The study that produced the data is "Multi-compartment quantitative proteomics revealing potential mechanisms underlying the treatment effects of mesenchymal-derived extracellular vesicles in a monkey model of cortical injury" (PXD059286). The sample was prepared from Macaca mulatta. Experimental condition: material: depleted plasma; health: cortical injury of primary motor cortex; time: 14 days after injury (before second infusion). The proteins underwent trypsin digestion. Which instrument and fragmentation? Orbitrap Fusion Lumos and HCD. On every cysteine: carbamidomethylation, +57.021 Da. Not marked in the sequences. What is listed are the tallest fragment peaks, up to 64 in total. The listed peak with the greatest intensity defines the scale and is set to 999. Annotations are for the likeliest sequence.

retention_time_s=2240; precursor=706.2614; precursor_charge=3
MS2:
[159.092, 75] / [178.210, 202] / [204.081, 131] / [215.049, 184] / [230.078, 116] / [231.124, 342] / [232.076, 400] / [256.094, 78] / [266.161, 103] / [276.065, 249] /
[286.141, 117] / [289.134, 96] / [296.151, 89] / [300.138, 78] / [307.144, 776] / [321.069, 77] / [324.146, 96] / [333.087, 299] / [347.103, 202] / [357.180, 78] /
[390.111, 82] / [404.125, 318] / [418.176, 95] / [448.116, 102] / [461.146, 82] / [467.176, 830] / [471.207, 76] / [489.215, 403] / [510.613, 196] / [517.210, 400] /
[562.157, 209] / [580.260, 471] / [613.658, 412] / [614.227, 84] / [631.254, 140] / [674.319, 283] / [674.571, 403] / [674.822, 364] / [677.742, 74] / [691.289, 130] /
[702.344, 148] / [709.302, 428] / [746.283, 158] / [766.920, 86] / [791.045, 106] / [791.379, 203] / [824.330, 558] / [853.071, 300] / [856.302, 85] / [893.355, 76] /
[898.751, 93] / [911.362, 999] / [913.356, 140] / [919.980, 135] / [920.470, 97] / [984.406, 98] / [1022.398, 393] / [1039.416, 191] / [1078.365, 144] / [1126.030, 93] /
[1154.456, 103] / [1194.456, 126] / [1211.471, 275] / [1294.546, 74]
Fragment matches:
  911.362 y7+
  467.176 y3+
  307.144 y2+
  824.330 y6+
  580.260 y4+
  709.302 y5+
  489.215 a5+
  232.076 b2+
  517.210 b5+
  1022.398 y8-NH3+
  404.125 b4+
  333.087 internal CDG
  1211.471 y10+
  276.065 internal CD
  347.103 b3+
  1039.416 y8+
  746.283 b7+
  1078.365 b10+
  631.254 b6+
  204.081 a2+
  691.289 y5-H2O+
  286.141 internal DGI
  230.078 internal ND
  1154.456 y9+
  448.116 internal DCGD
  289.134 y2-H2O+
  614.227 b6-NH3+
  390.111 internal NDC
  461.146 internal CGDQ
  321.069 internal CC
  893.355 y7-H2O+
  677.742 y11-NH3++
Leading candidate: ACDGINDCGDQSDELCCK
How sure: 0.99
Runners-up: none
Modifications: only the fixed ones
Chemical formula: C78H125N25O36S4
Calculated mass: 2115.7602 Da
Precursor error: +1.0 ppm
Matched intensity: 63%
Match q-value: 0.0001
Order not shown by the fragments: A1-C2, C17-K18